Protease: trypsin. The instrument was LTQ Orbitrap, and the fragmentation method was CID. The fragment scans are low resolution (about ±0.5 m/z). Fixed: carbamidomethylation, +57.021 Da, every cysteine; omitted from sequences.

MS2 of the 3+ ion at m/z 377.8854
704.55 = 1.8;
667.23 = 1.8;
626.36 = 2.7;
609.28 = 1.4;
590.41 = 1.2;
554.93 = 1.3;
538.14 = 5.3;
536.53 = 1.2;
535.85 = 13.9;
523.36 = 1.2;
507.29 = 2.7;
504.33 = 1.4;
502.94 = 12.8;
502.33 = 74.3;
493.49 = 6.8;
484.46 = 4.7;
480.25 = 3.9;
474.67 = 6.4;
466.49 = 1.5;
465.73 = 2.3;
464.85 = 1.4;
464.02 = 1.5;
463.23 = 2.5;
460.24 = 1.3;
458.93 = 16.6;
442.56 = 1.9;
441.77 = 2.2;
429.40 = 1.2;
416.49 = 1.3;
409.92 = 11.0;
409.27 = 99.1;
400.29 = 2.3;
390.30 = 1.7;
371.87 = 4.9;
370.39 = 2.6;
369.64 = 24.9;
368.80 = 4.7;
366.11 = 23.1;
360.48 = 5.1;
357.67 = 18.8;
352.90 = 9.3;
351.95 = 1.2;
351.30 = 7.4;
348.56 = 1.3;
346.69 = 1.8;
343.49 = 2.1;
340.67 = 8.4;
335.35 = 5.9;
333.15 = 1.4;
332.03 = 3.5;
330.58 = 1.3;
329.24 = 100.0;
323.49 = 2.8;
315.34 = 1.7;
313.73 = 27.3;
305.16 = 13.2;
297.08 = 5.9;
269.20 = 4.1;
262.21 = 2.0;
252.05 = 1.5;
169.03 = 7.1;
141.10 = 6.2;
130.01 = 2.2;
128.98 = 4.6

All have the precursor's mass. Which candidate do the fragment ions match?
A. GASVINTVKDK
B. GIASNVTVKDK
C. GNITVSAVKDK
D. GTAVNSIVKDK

GASVINTVKDK, candidate A. The b and y ions that match come to 12 for A, 6 for B, 4 for C and 5 for D.

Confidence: 99%
Fragment ions: 352.90 (y6^2), 409.27 (y7^2), 458.93 (y8^2), 502.33 (y9^2), 128.98 (b2), 297.08 (b4-H2O)